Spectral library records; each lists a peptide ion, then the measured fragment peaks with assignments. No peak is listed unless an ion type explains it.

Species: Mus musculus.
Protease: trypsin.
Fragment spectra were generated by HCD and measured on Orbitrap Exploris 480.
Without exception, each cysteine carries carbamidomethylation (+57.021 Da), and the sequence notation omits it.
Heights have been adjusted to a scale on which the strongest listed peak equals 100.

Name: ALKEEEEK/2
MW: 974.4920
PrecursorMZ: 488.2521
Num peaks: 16
129.102 100 y1-H2O
130.086 40 y1-NH3
147.113 52 y1
157.133 41 a2
185.129 9 b2
258.143 13 y2-H2O
276.156 10 y2
387.190 9 y3-H2O
387.681 9 y6-NH3²⁺
396.191 18 y6²⁺
452.734 10 y7²⁺
516.230 7 y4-H2O
534.240 10 y4
645.266 13 y5-H2O
663.281 30 y5
791.378 40 y6
Conf.: secure

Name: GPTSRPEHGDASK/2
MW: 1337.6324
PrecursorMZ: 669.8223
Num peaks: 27
110.071 12 immonium H
127.087 21 a2
129.102 35 y1-H2O
130.086 14 y1-NH3
147.113 26 y1
155.081 18 b2
234.144 34 y2
305.180 45 y3
431.707 21 b8²⁺
460.221 14 b9²⁺
477.230 25 y5
499.262 25 b5
508.734 15 b10-H2O²⁺
517.736 100 b10²⁺
536.209 11 PEHGD internal
553.252 59 b11²⁺
587.765 32 b12-H2O²⁺
596.770 40 b12²⁺
614.288 14 y6
660.817 50 precursor-H2O²⁺
661.313 74 precursor-NH3²⁺
725.359 32 b7
840.385 35 y8
862.416 29 b8
1034.462 76 b10
1175.506 13 b12-NH3
1192.527 20 b12
Conf.: secure